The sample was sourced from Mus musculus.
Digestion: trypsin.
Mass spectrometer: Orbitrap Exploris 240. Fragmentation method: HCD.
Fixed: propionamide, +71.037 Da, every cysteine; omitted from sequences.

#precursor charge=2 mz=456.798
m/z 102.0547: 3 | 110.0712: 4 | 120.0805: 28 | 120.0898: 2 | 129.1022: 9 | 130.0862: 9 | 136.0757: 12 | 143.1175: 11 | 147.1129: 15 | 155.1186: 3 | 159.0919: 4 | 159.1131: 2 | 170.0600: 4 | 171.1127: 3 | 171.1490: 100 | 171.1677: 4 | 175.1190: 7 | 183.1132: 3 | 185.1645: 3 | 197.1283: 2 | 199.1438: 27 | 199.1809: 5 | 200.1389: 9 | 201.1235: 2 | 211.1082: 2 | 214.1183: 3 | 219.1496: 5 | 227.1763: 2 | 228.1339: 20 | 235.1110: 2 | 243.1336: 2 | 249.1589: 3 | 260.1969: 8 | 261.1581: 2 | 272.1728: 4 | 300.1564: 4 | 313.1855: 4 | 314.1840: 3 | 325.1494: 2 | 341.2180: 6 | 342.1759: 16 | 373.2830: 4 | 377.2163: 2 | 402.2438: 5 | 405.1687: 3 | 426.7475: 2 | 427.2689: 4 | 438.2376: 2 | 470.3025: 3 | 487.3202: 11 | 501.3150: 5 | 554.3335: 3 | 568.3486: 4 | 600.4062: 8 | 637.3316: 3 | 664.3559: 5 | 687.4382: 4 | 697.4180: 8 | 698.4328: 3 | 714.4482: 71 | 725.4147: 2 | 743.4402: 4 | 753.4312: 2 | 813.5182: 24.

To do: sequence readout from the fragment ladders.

The precursor ion (m/z 456.798, charge 2+) has a neutral mass of 911.581 Da.

y ions read from the C-terminal end; the starting point is water plus a proton (19.018):
y1 147.1129: +128.0951 = K
y2 260.1969: +113.0840 = L/I
y3 373.2830: +113.0861 = L/I
y4 487.3202: +114.0372 = N
y5 600.4062: +113.0860 = L/I
y6 714.4482: +114.0420 = N
y7 813.5182: +99.0700 = V
Delta (MH+ - last y): 99.07 = V

b series, N-terminal end first, starting from the mass of a proton (1.007):
b2 199.1438: +198.1365 = a mass that would fit V + V
b3 313.1855: +114.0417 = N

With a calculated mass of 911.580 Da, VVNLNLLK is the matched peptide. The ladders do not distinguish L from I.

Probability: 0.99
Interpreted peaks: 171.1490 is a2 | 714.4482 is y6 | 199.1438 is b2 | 813.5182 is y7 | 228.1339 is int. NL | 342.1759 is int. NLN | 147.1129 is y1 | 487.3202 is y4 | 129.1022 is y1-18 | 130.0862 is y1-17 | 200.1389 is int. NL-28 | 600.4062 is y5 | 697.4180 is y6-17 | 260.1969 is y2 | 341.2180 is int. LNL | 199.1809 is int. LL-28 | 313.1855 is b3 | 373.2830 is y3 | 470.3025 is y4-17 | 214.1183 is int. VN | 227.1763 is int. LL